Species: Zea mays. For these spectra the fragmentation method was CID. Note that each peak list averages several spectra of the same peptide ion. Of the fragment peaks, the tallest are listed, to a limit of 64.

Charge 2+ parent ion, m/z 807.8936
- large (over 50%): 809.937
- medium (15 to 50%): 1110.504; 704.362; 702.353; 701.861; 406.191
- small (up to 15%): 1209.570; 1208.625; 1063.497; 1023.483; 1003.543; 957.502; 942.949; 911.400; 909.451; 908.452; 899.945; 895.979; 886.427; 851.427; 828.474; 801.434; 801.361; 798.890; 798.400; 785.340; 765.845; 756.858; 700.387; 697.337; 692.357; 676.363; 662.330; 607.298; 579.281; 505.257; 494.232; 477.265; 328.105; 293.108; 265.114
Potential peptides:
#1 YELVSDGFPLGFDR | 99%
Intensity explained: 43%
Order not shown by the fragments: Y1-E2, P9-L10, G11-R14
Peaks accounted for: a2 (265.11) | b2 (293.11) | b3 (406.19) | a4 (477.27) | y4 (494.23) | b4 (505.26) | y6 (704.36) | y7 (851.43) | y8 (908.45) | y8 isotope (909.45) | b8 (911.40) | y9 (1023.48) | y10 (1110.50) | y11 (1209.57)